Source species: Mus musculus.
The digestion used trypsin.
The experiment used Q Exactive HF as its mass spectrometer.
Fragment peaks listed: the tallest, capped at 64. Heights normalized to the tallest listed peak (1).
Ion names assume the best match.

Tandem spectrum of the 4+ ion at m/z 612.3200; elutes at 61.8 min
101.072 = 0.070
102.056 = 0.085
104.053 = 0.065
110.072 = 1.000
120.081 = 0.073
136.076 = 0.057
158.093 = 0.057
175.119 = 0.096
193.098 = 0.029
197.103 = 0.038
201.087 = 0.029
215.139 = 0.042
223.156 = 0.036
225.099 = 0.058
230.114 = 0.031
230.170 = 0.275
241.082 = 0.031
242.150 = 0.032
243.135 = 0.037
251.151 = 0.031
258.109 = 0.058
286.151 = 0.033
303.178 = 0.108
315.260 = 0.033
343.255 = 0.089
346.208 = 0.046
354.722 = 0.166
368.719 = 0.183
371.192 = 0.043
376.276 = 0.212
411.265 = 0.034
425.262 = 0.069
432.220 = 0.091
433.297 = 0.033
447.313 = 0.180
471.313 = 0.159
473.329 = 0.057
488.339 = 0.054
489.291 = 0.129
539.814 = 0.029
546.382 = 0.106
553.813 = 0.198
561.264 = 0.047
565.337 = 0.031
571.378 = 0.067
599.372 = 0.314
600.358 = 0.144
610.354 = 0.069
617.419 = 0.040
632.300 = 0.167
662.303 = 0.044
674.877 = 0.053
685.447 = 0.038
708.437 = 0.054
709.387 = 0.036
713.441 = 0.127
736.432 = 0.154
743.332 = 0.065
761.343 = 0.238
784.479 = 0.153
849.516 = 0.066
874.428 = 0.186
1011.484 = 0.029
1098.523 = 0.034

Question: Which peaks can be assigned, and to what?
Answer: 101.072 = Imm-Q | 102.056 = Imm-E | 110.072 = Imm-H | 158.093 = y1-NH3 | 175.119 = y1 | 197.103 = int(SH-CO) | 201.087 = int(EA) | 215.139 = int(EL-CO) | 223.156 = int(HI-CO) | 225.099 = int(SH) | 230.114 = int(QE-CO) | 230.170 = cleaved tag | 242.150 = int(IQ) | 243.135 = int(EL) | 251.151 = int(HI) | 258.109 = int(QE) | 286.151 = y3-NH3 | 303.178 = y3 | 315.260 = a1 | 343.255 = b1 | 368.719 = b4++ | 371.192 = int(IQE) | 425.262 = b5++ | 432.220 = y4 | 471.313 = b2 | 489.291 = b6++ | 553.813 = b7++ | 561.264 = y5 | 571.378 = a3 | 599.372 = b3 | 610.354 = b8++ | 632.300 = y6 | 674.877 = b9++ | 708.437 = a4 | 709.387 = b10-H2O++ | 736.432 = b4 | 743.332 = y7-H2O | 761.343 = y7 | 849.516 = b5 | 874.428 = y8 | 1011.484 = y9 | 1098.523 = y10

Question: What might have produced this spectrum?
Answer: [+229.1629]-LQQHIQELESHLEAEEGAR (99%)
Further peaks fit a co-eluting peptide: [+229.1629]-AEIGIAMGSGTAVAK[+229.1629]/3 at m/z 612.02, with 376.276 = y1 | 447.313 = y2 | 546.382 = y3 | 600.358 = b4 | 617.419 = y4 | 713.441 = b5 | 784.479 = b6